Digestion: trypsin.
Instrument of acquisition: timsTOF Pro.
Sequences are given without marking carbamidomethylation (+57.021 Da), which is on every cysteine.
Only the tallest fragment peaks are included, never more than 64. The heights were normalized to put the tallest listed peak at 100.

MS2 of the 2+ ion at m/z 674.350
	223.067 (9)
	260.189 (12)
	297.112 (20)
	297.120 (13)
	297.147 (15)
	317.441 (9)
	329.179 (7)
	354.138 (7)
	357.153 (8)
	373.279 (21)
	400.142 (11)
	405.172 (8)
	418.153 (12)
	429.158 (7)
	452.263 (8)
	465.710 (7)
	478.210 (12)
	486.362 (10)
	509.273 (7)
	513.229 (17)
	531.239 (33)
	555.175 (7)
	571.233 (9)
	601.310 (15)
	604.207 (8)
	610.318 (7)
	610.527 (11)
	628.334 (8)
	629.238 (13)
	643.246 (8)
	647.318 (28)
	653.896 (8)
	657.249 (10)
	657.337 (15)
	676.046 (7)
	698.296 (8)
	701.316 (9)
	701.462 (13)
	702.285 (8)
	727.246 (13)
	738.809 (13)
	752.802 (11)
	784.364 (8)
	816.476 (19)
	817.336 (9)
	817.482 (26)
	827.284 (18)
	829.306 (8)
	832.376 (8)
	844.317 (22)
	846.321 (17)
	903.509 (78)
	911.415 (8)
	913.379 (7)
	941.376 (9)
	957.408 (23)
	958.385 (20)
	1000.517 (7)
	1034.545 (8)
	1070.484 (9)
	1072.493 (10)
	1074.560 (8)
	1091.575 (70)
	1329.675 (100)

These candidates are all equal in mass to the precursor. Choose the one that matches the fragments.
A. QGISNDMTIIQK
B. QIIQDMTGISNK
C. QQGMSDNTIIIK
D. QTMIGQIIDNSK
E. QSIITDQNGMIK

C

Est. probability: 99%
Peak labels:
b3-17 297.120
int. NTI 329.179
y3 373.279
int. SDNT 418.153
y8(2+) 452.263
y4 486.362
y9-17(2+) 509.273
y11-18(2+) 601.310
y11(2+) 610.318
b6-18 629.238
y6 701.462
y7 816.476
b8-18 844.317
y8 903.509
b9-18 957.408
b9-17 958.385
y9 1034.545
b10-18 1070.484
y10-17 1074.560
y10 1091.575